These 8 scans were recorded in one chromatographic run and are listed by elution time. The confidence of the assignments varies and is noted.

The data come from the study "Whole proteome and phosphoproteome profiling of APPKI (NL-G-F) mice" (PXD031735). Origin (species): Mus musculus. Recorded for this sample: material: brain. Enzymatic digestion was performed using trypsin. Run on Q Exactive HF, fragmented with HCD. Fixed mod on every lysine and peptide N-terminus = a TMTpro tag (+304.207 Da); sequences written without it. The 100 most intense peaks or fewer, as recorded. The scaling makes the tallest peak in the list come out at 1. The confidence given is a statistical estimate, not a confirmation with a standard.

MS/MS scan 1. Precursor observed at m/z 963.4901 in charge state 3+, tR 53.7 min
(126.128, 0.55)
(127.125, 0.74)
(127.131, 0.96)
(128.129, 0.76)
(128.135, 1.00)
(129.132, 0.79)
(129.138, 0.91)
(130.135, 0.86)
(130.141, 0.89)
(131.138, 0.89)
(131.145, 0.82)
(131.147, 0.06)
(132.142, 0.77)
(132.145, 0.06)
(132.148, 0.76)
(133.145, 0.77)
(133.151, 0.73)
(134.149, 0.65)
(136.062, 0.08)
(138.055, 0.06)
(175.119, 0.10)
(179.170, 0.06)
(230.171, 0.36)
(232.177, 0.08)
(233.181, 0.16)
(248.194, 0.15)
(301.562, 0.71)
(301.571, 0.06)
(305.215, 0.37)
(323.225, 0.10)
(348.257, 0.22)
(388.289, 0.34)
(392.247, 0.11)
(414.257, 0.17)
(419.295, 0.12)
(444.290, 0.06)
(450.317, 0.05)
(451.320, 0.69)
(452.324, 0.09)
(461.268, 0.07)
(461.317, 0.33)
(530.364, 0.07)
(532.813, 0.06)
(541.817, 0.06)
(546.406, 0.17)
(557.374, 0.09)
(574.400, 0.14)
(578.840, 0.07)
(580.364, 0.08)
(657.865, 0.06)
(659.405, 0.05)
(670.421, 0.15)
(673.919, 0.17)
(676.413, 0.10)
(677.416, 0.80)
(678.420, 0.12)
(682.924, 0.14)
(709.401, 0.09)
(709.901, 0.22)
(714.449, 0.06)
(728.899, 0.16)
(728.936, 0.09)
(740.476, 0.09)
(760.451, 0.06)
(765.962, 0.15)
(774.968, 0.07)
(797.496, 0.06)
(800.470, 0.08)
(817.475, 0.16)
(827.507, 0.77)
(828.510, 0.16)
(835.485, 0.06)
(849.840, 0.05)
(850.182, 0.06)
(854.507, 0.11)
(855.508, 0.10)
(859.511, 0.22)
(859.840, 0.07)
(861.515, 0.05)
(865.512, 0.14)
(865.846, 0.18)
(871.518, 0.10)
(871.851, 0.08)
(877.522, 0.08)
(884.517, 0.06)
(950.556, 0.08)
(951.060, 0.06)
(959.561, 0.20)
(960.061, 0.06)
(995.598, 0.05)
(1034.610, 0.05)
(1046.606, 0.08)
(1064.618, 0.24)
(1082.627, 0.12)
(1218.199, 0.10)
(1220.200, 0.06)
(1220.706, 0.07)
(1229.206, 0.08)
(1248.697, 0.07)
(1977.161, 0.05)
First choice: RLPSS(ph)PASPS(ph)PKGT(ph)PEK (80%); RLPS(ph)SPASPS(ph)PKGT(ph)PEK (15%)
Localization is not certain.
Fragment ions for the first candidate: 126.128 reporter ion, 127.125 reporter ion, 127.131 reporter ion, 128.129 reporter ion, 128.135 reporter ion, 129.132 reporter ion, 129.138 reporter ion, 130.135 reporter ion, 130.141 reporter ion, 131.138 reporter ion, 131.145 reporter ion, 131.147 reporter ion, 132.142 reporter ion, 132.145 reporter ion, 132.148 reporter ion, 133.145 reporter ion, 133.151 reporter ion, 134.149 reporter ion, 305.215 intact tag, 414.257 b5-H3PO4^2+, 451.320 y1, 452.324 y1 iso1, 461.317 b1, 541.817 b8-H3PO4^2+, 546.406 a2, 557.374 b2-NH3, 574.400 b2, 580.364 y2, 659.405 y3-H2O, 673.919 y7-H3PO4^2+, 677.416 y3, 678.420 y3 iso1, 740.476 b4-H2O, 760.451 y4-H3PO4, 817.475 y5-H3PO4, 827.507 b5-H3PO4, 828.510 b5-H3PO4 iso1, 995.598 b7-H3PO4, 1082.627 b8-H3PO4

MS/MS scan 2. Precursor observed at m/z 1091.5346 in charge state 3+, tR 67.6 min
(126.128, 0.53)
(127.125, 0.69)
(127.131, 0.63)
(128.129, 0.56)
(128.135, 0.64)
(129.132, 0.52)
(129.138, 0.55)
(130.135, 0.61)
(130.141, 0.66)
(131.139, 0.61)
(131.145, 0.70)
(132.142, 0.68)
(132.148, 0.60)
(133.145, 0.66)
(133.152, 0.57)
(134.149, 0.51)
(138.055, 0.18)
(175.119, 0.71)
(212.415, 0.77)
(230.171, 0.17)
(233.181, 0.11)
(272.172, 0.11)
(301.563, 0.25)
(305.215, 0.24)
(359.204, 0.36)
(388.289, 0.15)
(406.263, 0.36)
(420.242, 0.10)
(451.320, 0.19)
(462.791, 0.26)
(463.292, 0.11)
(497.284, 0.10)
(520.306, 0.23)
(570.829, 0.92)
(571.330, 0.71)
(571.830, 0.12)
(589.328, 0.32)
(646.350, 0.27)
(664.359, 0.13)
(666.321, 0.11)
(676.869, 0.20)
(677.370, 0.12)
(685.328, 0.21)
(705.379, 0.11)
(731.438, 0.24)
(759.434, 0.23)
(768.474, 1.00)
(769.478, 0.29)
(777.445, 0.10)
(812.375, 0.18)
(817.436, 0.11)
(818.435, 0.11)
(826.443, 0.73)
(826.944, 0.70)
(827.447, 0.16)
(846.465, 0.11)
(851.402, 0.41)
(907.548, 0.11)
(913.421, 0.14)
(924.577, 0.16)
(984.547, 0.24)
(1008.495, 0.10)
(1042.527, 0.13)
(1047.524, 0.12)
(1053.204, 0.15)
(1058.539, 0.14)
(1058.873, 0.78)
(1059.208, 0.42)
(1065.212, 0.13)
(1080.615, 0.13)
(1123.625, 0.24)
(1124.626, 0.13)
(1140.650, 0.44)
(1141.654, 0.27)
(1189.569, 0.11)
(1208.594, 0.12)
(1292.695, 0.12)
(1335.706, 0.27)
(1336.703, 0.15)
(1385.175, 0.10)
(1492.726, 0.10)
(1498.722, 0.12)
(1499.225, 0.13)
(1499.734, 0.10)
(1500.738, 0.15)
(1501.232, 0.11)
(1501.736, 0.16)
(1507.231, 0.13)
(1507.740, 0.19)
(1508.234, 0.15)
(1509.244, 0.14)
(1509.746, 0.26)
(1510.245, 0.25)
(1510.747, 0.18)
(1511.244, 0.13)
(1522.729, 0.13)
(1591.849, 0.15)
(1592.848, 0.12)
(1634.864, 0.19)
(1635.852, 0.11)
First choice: TNSGIS(ph)SASGGSTEPTTPDSERPAQALLR isolated at M+1 (60%); TNSGISS(ph)ASGGSTEPTTPDSERPAQALLR isolated at M+1 (30%); TNSGISSAS(ph)GGSTEPTTPDSERPAQALLR isolated at M+1 (5%)
Localization is not certain.
Fragment ions for the first candidate: 126.128 reporter ion, 127.125 reporter ion, 127.131 reporter ion, 128.129 reporter ion, 128.135 reporter ion, 129.132 reporter ion, 129.138 reporter ion, 130.135 reporter ion, 130.141 reporter ion, 131.139 reporter ion, 131.145 reporter ion, 132.142 reporter ion, 132.148 reporter ion, 133.145 reporter ion, 133.152 reporter ion, 134.149 reporter ion, 175.119 y1, 305.215 intact tag, 406.263 b1, 462.791 y8^2+, 463.292 y8^2+ iso1, 520.306 b2, 570.829 y10^2+, 571.330 y10^2+ iso1, 571.830 y10^2+ iso2, 589.328 b3-H2O, 646.350 b4-H2O, 664.359 b4, 676.869 y12^2+, 677.370 y12^2+ iso1, 759.434 b5-H2O, 768.474 y7, 769.478 y7 iso1, 777.445 b5, 817.436 y15-H2O^2+, 826.443 y15^2+, 826.944 y15^2+ iso1, 827.447 y15^2+ iso2, 846.465 b6-H3PO4, 907.548 y8-NH3, 924.577 y8, 1058.539 precursor-H3PO4^3+, 1058.873 precursor-H3PO4^3+ iso1, 1059.208 precursor-H3PO4^3+ iso2, 1123.625 y10-NH3, 1124.626 y10-NH3 iso1, 1140.650 y10, 1141.654 y10 iso1, 1335.706 y12-NH3, 1336.703 y12-NH3 iso1, 1522.729 b14-H3PO4, 1634.864 y15-NH3

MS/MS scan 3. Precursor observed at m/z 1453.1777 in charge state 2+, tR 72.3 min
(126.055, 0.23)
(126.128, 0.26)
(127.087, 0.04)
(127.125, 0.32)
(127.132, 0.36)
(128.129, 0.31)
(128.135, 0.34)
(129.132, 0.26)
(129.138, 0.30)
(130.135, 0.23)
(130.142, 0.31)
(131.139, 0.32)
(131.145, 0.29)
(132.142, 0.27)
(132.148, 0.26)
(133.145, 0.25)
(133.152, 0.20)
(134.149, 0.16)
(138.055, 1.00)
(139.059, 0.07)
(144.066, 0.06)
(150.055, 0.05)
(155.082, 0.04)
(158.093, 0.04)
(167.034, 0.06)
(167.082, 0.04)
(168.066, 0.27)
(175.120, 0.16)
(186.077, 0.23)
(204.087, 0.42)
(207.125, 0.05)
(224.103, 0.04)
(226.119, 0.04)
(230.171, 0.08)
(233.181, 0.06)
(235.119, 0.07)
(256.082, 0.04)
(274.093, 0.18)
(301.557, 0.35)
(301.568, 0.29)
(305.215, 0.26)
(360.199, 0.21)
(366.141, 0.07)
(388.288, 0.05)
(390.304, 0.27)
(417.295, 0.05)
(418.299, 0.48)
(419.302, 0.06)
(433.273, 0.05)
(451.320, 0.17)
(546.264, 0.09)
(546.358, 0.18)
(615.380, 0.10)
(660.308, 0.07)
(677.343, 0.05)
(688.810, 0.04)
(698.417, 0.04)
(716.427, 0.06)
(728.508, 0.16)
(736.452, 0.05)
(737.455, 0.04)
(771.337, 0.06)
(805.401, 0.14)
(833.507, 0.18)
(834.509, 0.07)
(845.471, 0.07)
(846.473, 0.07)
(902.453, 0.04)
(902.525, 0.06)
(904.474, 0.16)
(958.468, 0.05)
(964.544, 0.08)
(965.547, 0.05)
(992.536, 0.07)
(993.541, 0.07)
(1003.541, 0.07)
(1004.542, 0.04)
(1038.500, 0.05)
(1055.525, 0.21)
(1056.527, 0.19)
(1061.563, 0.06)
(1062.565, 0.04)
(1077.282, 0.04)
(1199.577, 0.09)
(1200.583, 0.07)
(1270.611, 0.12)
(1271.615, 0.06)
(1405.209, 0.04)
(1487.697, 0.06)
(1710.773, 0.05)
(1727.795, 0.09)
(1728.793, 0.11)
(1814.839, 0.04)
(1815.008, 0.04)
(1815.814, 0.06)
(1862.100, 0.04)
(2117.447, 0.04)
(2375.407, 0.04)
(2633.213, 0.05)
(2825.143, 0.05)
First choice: LQST(ph)EFSPSGSEAGSPGLQNGEGQR isolated at M+1 (80%); LQS(ph)TEFSPSGSEAGSPGLQNGEGQR isolated at M+1 (15%)
Localization is not certain.
Fragment ions for the first candidate: 126.128 reporter ion, 127.125 reporter ion, 127.132 reporter ion, 128.129 reporter ion, 128.135 reporter ion, 129.132 reporter ion, 129.138 reporter ion, 130.135 reporter ion, 130.142 reporter ion, 131.139 reporter ion, 131.145 reporter ion, 132.142 reporter ion, 132.148 reporter ion, 133.145 reporter ion, 133.152 reporter ion, 134.149 reporter ion, 158.093 y1-NH3, 175.120 y1, 305.215 intact tag, 360.199 y3, 390.304 a1, 418.299 b1, 419.302 b1 iso1, 546.264 y5, 546.358 b2, 615.380 b3-H2O, 660.308 y6, 716.427 b4-H3PO4, 771.337 y7-NH3, 845.471 b5-H3PO4, 846.473 b5-H3PO4 iso1, 958.468 y9, 992.536 b6-H3PO4, 993.541 b6-H3PO4 iso1, 1038.500 y10-NH3, 1055.525 y10, 1056.527 y10 iso1, 1199.577 y12, 1200.583 y12 iso1, 1270.611 y13, 1271.615 y13 iso1, 1710.773 y18-NH3, 1727.795 y18, 1728.793 y18 iso1, 1814.839 y19

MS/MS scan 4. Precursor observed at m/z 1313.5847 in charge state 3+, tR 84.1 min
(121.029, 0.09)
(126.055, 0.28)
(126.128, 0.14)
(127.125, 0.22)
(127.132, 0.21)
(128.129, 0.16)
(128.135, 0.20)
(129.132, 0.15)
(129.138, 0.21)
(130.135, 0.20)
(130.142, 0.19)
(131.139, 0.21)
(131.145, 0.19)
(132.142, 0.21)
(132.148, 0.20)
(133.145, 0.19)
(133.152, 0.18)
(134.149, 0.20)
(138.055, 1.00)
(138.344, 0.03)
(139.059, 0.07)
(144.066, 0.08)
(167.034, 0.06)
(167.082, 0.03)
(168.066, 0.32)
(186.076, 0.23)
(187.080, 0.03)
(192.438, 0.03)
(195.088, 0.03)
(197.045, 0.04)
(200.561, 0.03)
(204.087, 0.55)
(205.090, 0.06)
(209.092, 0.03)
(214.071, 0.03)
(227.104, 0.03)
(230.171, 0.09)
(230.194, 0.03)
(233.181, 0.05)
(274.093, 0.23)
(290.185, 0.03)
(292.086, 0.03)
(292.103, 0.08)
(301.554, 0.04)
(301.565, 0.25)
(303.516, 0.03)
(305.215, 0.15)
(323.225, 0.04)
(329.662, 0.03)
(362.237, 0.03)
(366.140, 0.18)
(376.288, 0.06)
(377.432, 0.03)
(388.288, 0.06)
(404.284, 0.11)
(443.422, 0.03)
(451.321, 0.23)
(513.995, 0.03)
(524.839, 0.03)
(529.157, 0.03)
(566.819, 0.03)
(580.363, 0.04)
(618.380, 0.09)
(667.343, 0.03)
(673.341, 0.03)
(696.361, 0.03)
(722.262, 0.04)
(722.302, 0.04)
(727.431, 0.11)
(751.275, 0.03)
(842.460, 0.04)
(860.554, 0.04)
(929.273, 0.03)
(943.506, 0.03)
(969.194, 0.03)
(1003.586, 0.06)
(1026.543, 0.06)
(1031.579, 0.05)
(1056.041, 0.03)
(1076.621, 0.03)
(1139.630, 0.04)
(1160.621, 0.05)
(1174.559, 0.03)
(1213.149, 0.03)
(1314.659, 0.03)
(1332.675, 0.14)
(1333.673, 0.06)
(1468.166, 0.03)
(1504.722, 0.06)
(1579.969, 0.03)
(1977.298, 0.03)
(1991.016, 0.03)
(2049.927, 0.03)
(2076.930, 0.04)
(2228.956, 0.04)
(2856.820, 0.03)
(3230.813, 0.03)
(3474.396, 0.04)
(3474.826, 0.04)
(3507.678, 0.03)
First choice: VVDRQEEGN(deam)GDS(ph)GGS(ph)FQNGHAQLM(ox)TDFEK isolated at M+1 (90%)
PTMs: deamidation on N9, phosphorylation on S12, phosphorylation on S15 and oxidation on M24
Explained intensity: 46%
Order not fixed by the main ion series: V2-D3, R4-E6, G8-N9, G10-D11, S12-M24
Fragment ions: 126.128 reporter ion, 127.125 reporter ion, 127.132 reporter ion, 128.129 reporter ion, 128.135 reporter ion, 129.132 reporter ion, 129.138 reporter ion, 130.135 reporter ion, 130.142 reporter ion, 131.139 reporter ion, 131.145 reporter ion, 132.142 reporter ion, 132.148 reporter ion, 133.145 reporter ion, 133.152 reporter ion, 134.149 reporter ion, 305.215 intact tag, 376.288 a1, 404.284 b1, 451.321 y1, 580.363 y2, 618.380 b3, 727.431 y3, 842.460 y4, 943.506 y5, 1003.586 a6, 1026.543 y6-CH4SO, 1031.579 b6, 1139.630 y7-CH4SO, 1160.621 b7, 1332.675 b9, 1333.673 b9 iso1, 1504.722 b11

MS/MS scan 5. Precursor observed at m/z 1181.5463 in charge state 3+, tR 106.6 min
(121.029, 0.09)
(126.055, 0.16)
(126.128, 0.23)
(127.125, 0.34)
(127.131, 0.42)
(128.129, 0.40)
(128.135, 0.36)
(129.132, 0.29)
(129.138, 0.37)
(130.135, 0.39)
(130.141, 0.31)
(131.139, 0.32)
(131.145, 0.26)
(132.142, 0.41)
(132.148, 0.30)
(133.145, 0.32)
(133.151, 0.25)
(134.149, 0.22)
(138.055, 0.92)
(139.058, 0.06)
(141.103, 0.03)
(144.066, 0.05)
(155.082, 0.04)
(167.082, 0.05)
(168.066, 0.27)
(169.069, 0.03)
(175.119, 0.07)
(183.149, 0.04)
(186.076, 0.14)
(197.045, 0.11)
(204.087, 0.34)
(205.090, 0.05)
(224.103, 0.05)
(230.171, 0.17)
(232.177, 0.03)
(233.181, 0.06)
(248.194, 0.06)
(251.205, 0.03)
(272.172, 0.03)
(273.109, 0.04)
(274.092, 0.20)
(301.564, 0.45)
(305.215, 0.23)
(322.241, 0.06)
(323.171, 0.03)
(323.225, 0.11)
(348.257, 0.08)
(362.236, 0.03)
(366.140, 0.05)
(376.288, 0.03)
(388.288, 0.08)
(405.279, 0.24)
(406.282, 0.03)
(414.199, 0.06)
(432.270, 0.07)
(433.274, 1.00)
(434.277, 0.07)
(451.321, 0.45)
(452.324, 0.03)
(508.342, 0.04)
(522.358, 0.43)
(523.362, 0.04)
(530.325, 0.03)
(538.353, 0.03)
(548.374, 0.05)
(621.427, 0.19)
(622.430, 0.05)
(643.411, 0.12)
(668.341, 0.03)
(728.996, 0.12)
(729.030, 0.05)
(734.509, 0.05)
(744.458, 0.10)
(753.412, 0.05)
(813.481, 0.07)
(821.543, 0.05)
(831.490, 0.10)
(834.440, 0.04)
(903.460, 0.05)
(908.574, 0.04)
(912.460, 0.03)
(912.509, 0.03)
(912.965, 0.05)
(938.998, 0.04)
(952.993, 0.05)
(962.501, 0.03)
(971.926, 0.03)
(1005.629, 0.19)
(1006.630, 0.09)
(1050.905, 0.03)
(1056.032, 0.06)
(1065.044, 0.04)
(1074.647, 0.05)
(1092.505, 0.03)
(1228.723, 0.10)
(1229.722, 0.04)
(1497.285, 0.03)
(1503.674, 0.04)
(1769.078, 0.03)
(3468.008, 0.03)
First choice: QPLTSPGS(ph)VSS(ph)S(ph)RDSSVPGS(ph)PSSIVAK (30%); QPLTSPGS(ph)VS(ph)SS(ph)RDSSVPGS(ph)PSSIVAK (25%); QPLTSPGS(ph)VS(ph)S(ph)SRDSSVPGS(ph)PSSIVAK (25%); QPLTSPGSVS(ph)S(ph)S(ph)RDSSVPGS(ph)PSSIVAK (10%)
Localization is not certain.
Fragment ions for the first candidate: 126.128 reporter ion, 127.125 reporter ion, 127.131 reporter ion, 128.129 reporter ion, 128.135 reporter ion, 129.132 reporter ion, 129.138 reporter ion, 130.135 reporter ion, 130.141 reporter ion, 131.139 reporter ion, 131.145 reporter ion, 132.142 reporter ion, 132.148 reporter ion, 133.145 reporter ion, 133.151 reporter ion, 134.149 reporter ion, 305.215 intact tag, 405.279 a1, 406.282 a1 iso1, 433.274 b1, 434.277 b1 iso1, 451.321 y1, 452.324 y1 iso1, 522.358 y2, 523.362 y2 iso1, 530.325 b2, 621.427 y3, 622.430 y3 iso1, 643.411 b3, 734.509 y4, 744.458 b4, 813.481 b5-H2O, 821.543 y5, 831.490 b5, 908.574 y6, 1005.629 y7, 1006.630 y7 iso1, 1074.647 y8-H3PO4, 1228.723 y10-H3PO4, 1229.722 y10-H3PO4 iso1

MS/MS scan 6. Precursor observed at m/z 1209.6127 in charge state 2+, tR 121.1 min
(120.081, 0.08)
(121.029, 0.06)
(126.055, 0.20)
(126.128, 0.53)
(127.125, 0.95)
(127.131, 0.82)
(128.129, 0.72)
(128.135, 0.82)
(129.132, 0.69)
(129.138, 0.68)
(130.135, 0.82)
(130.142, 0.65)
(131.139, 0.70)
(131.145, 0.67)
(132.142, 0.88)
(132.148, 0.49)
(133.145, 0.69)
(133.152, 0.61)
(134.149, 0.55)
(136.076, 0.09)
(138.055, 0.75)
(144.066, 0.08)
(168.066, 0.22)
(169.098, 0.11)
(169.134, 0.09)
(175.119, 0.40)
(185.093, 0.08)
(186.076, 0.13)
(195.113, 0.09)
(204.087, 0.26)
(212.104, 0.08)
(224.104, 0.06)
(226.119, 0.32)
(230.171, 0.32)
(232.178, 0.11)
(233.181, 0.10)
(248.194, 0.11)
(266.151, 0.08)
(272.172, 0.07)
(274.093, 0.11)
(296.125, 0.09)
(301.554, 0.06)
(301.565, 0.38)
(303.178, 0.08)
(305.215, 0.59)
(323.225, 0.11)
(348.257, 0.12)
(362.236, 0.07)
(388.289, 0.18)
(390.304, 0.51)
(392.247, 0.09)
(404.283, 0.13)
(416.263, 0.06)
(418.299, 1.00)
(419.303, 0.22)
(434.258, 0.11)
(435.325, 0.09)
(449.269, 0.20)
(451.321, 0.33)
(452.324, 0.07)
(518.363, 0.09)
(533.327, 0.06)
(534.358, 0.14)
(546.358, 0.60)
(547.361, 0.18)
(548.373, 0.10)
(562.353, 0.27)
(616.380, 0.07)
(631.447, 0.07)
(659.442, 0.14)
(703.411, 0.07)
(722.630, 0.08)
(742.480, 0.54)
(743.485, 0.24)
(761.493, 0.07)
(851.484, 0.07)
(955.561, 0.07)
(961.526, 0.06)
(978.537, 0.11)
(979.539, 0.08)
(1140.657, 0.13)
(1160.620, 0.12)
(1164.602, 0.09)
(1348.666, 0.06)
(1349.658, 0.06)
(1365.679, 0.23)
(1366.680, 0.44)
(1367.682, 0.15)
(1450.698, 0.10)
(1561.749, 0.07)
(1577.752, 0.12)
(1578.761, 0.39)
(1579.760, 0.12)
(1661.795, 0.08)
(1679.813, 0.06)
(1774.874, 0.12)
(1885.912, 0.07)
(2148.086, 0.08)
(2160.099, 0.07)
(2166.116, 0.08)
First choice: LQIT(ph)PDSNGEQFSSLIQR isolated at M+1 (95%)
PTMs: phosphorylation on T4
Explained intensity: 70%
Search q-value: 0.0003
Order not fixed by the main ion series: P5-D6, S7-N8, G9-E10, Q11-F12, S14-L15
Fragment ions: 120.081 immonium F, 126.128 reporter ion, 127.125 reporter ion, 127.131 reporter ion, 128.129 reporter ion, 128.135 reporter ion, 129.132 reporter ion, 129.138 reporter ion, 130.135 reporter ion, 130.142 reporter ion, 131.139 reporter ion, 131.145 reporter ion, 132.142 reporter ion, 132.148 reporter ion, 133.145 reporter ion, 133.152 reporter ion, 134.149 reporter ion, 175.119 y1, 303.178 y2, 305.215 intact tag, 390.304 a1, 416.263 y3, 418.299 b1, 419.303 b1 iso1, 518.363 a2, 546.358 b2, 547.361 b2 iso1, 616.380 y5, 631.447 a3, 659.442 b3, 703.411 y6, 742.480 b4-H3PO4, 743.485 b4-H3PO4 iso1, 978.537 y8, 979.539 y8 iso1, 1164.602 y10, 1365.679 y12, 1366.680 y12 iso1, 1367.682 y12 iso2, 1577.752 y14, 1578.761 y14 iso1, 1579.760 y14 iso2

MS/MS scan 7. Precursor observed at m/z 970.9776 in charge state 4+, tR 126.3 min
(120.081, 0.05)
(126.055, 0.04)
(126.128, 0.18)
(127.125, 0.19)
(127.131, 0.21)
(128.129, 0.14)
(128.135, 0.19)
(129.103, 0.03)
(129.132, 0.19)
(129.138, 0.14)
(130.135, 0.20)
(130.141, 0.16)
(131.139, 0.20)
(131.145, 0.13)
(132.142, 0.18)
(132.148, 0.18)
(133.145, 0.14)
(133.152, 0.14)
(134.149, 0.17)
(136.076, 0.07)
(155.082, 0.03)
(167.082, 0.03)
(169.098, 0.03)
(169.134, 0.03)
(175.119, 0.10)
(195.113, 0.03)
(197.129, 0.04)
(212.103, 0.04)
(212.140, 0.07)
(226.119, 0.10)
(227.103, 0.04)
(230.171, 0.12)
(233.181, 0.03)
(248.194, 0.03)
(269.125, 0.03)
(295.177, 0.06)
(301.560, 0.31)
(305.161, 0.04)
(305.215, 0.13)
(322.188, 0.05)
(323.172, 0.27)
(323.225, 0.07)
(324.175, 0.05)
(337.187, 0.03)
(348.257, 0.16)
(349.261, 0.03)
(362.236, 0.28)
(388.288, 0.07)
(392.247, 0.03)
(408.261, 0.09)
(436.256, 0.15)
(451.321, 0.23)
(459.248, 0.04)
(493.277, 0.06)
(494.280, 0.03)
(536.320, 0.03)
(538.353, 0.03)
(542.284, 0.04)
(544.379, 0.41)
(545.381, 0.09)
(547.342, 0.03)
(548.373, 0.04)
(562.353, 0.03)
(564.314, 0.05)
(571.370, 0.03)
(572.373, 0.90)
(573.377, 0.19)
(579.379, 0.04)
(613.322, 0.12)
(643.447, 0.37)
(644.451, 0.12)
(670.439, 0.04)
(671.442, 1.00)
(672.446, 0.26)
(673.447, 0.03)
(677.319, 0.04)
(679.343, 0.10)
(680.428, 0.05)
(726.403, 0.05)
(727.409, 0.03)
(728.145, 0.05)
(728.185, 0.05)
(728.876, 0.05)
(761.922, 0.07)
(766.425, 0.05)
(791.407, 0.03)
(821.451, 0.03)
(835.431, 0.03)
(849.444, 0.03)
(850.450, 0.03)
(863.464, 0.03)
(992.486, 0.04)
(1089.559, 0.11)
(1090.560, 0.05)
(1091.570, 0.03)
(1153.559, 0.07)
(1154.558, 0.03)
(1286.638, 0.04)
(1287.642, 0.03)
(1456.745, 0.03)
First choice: GPLVPPQIGADGLYSS(ph)LPNGLGGT(ph)PEHLAM(ox)HFR isolated at M+2 (30%); GPLVPPQIGADGLY(ph)SSLPNGLGGT(ph)PEHLAM(ox)HFR isolated at M+2 (30%); GPLVPPQIGADGLYS(ph)SLPNGLGGT(ph)PEHLAM(ox)HFR isolated at M+2 (25%)
Localization is not certain.
Fragment ions for the first candidate: 120.081 immonium F, 126.128 reporter ion, 127.125 reporter ion, 127.131 reporter ion, 128.129 reporter ion, 128.135 reporter ion, 129.132 reporter ion, 129.138 reporter ion, 130.135 reporter ion, 130.141 reporter ion, 131.139 reporter ion, 131.145 reporter ion, 132.142 reporter ion, 132.148 reporter ion, 133.145 reporter ion, 133.152 reporter ion, 134.149 reporter ion, 136.076 immonium Y, 169.134 VP-CO internal, 175.119 y1, 195.113 PP internal, 197.129 VP internal, 212.103 PN internal, 226.119 PQ internal, 227.103 PE internal, 269.125 PNG internal, 305.161 y2-NH3, 305.215 intact tag, 322.188 y2, 323.172 PPQ internal, 324.175 PPQ internal iso1, 362.236 b1, 436.256 PPQI internal, 459.248 y3, 493.277 PPQIG internal, 494.280 PPQIG internal iso1, 542.284 y4-CH4SO, 544.379 a3, 545.381 a3 iso1, 564.314 PPQIGA internal, 572.373 b3, 573.377 b3 iso1, 613.322 y5-CH4SO, 643.447 a4, 644.451 a4 iso1, 671.442 b4, 672.446 b4 iso1, 673.447 b4 iso2, 677.319 y5, 726.403 y6-CH4SO, 727.409 y6-CH4SO iso1, 863.464 y7-CH4SO, 1089.559 y9-CH4SO, 1090.560 y9-CH4SO iso1, 1091.570 y9-CH4SO iso2, 1153.559 y9, 1154.558 y9 iso1

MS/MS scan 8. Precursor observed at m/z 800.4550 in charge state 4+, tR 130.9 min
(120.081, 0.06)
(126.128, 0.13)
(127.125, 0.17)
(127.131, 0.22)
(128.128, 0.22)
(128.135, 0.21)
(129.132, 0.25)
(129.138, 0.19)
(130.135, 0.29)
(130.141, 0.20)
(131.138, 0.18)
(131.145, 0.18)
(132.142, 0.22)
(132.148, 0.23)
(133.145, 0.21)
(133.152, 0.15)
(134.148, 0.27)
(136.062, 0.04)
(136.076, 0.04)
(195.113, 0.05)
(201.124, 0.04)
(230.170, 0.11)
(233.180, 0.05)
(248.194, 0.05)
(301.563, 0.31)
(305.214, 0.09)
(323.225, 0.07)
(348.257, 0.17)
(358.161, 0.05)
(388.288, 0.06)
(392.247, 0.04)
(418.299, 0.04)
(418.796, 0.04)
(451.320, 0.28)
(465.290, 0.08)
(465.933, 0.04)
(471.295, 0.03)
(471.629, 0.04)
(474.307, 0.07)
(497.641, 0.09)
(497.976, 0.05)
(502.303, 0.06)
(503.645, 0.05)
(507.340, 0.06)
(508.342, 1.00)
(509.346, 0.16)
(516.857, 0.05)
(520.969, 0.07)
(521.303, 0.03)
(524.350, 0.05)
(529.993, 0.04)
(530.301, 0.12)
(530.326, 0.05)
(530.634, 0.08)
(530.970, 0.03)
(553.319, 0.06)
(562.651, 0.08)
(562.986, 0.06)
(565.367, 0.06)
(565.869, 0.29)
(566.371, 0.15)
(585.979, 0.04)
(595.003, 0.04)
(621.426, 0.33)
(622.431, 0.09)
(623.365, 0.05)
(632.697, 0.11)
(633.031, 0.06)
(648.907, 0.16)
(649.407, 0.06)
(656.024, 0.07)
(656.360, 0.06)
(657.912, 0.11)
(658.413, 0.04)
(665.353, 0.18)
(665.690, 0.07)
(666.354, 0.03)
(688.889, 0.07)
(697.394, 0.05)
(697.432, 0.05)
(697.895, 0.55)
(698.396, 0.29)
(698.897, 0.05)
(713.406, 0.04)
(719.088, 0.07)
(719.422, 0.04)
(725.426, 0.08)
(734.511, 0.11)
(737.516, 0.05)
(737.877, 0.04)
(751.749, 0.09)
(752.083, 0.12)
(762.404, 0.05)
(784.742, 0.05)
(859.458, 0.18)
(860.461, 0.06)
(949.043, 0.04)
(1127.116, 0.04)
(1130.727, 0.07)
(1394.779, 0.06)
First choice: KGPRT(ph)PS(ph)PPPPILEDIILGK isolated at M+1 (99%)
PTMs: phosphorylation on T5 and phosphorylation on S7
Explained intensity: 64%
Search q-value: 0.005
Order not fixed by the main ion series: G2-R4, T5-I12, L13-I16
Fragment ions: 126.128 reporter ion, 127.125 reporter ion, 127.131 reporter ion, 128.128 reporter ion, 128.135 reporter ion, 129.132 reporter ion, 129.138 reporter ion, 130.135 reporter ion, 130.141 reporter ion, 131.138 reporter ion, 131.145 reporter ion, 132.142 reporter ion, 132.148 reporter ion, 133.145 reporter ion, 133.152 reporter ion, 134.148 reporter ion, 195.113 PP internal, 305.214 intact tag, 358.161 LED internal, 451.320 y1, 502.303 PPPPI internal, 508.342 y2, 509.346 y2 iso1, 524.350 b4^2+, 565.869 b5-H3PO4^2+, 566.371 b5-H3PO4^2+ iso1, 621.426 y3, 622.431 y3 iso1, 665.353 b12^3+, 665.690 b12^3+ iso1, 697.895 b7-H3PO4^2+, 698.396 b7-H3PO4^2+ iso1, 698.897 b7-H3PO4^2+ iso2, 734.511 y4, 737.516 b1, 737.877 b7-H2O^2+, 1127.116 b15-H3PO4^2+, 1130.727 b5-H3PO4, 1394.779 b7-H3PO4